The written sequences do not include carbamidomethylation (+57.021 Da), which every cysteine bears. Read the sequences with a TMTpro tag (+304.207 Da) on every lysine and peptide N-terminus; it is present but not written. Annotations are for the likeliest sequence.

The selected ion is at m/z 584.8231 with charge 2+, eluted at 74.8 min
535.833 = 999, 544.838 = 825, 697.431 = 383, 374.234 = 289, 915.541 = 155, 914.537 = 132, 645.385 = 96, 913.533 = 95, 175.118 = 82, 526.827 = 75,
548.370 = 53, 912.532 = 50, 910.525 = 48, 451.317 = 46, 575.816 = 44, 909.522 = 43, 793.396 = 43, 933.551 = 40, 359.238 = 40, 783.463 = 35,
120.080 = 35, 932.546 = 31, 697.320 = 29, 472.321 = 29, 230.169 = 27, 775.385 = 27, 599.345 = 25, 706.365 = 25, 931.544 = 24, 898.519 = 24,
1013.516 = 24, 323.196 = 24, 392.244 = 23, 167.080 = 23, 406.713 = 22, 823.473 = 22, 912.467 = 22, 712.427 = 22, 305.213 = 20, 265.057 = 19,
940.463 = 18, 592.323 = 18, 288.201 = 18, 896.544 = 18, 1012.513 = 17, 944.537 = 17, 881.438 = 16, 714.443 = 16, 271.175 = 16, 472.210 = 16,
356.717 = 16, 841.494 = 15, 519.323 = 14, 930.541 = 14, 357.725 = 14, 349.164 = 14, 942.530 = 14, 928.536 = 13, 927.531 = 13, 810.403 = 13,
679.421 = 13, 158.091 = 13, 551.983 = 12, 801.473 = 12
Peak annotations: 175.118 -> y1 +R | 288.201 -> y2 +L | 359.238 -> y3 +A | 472.321 -> y4 +L | 697.431 -> y6 +PQ | 472.210 -> b1 +S[Phospho] | 697.320 -> b3 +PQ | 810.403 -> b4 +L | 881.438 -> b5 +A | 158.091 -> y1-17 | 271.175 -> y2-17 | 599.345 -> b3-98 | 712.427 -> b4-98 | 783.463 -> b5-98 | 896.544 -> b6-98 | 535.833 -> precursor-98^2+ | 575.816 -> precursor-18^2+ | 305.213 -> cleaved tag
Top hit: S[Phospho]PQLALR (confidence 99%)
Modified residues: phosphorylation on S1; Elemental formula: C42[13C]7H87N12[15N]2O16P; Theoretical neutral mass: 1167.6338 Da; Precursor mass error: -1.8 ppm; Matched intensity: 41%; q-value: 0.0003; Precursor neutral mass: 1167.632 Da

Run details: Peptides were produced with trypsin as the protease. Fragmented by HCD.